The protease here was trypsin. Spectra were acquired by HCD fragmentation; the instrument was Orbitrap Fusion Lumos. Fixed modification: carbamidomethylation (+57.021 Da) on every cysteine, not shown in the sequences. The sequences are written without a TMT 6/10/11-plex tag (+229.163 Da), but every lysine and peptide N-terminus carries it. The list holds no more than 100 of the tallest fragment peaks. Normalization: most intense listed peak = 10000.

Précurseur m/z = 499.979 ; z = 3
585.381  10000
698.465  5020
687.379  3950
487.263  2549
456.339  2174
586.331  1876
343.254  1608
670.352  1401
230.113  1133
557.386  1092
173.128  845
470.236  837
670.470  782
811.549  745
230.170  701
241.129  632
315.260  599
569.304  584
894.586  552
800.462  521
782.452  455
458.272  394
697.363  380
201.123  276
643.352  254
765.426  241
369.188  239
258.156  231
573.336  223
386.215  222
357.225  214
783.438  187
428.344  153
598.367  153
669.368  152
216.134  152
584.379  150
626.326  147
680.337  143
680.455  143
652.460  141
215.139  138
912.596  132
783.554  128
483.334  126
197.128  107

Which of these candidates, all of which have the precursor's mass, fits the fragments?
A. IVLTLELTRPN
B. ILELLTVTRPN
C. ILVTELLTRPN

Best fit: B

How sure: near certain
Fragment matches:
int. TV-CO: 173.128
int. LT-H2O: 197.128
int. TV: 201.123
int. LT: 215.139
y2+: 230.113
tag ion: 230.170
int. TR: 258.156
a1+: 315.260
b1+: 343.254
int. VTR: 357.225
y3-NH3+: 369.188
y3+: 386.215
a2+: 428.344
b2+: 456.339
int. TVTR: 458.272
y4-NH3+: 470.236
y4+: 487.263
a3+: 557.386
y5-NH3+: 569.304
b3+: 585.381
y5+: 586.331
y6-H2O+: 669.368
y6-NH3+: 670.352
a4+: 670.470
b4-H2O+: 680.455
y6+: 687.379
b4+: 698.465
y7-H2O+: 782.452
y7-NH3+: 783.438
a5+: 783.554
y7+: 800.462
b5+: 811.549
b6-H2O+: 894.586
b6+: 912.596